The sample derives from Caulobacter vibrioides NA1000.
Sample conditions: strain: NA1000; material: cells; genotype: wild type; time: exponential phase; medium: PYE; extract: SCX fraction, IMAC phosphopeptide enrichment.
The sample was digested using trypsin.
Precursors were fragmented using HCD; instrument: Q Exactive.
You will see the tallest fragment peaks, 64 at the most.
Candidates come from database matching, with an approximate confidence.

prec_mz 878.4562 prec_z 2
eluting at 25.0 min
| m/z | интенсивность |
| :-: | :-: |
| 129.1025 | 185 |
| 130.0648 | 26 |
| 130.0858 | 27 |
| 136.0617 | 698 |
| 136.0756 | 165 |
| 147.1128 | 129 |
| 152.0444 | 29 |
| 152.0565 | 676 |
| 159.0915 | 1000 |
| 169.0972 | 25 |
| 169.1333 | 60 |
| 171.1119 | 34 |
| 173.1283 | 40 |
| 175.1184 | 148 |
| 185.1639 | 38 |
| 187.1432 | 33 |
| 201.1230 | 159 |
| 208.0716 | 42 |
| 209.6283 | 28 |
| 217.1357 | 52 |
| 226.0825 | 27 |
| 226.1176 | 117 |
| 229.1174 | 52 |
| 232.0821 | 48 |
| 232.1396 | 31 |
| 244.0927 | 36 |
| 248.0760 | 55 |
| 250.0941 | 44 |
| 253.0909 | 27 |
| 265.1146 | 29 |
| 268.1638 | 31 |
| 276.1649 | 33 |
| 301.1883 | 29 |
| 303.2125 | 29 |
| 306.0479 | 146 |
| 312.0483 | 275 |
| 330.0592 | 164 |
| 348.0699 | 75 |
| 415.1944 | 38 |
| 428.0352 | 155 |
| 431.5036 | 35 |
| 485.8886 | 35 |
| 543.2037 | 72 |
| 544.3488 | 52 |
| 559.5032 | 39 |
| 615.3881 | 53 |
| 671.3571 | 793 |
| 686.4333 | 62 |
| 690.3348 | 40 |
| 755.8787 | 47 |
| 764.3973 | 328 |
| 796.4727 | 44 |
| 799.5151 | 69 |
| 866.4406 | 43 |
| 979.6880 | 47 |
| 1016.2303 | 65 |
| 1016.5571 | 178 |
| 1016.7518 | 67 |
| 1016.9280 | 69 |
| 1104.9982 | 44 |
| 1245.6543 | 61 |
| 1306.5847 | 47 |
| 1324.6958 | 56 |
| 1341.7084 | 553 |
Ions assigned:
  129.1025 y1-H2O
  130.0858 y1-NH3
  147.1128 y1
  159.0915 Imm-W
  201.1230 a2
  226.0825 internal NE-H2O
  229.1174 b2
  244.0927 internal NE
  303.2125 y2
  415.1944 b3
  543.2037 internal PSNED
  544.3488 y4
  615.3881 y5
  671.3571 y12(2+)
  686.4333 y6
  755.8787 y13-NH3(2+)
  764.3973 y13(2+)
  799.5151 y7
  1324.6958 y12-NH3
  1341.7084 y12
Peptide call: DIWPSNEDIAALQRK [near certain]
Modifications: none | Molecular formula: C77H122N22O25 | Precursor mass error: +1.5 ppm | Intensity explained: 47% | Cleavages seen: 8 of 14 | Source protein: Aconitate hydratase (acnA, A0A0H3CE29) | Measured neutral mass: 1754.898 Da | Residues whose order the peaks leave open: D1-I2, P4-D8, L12-Q13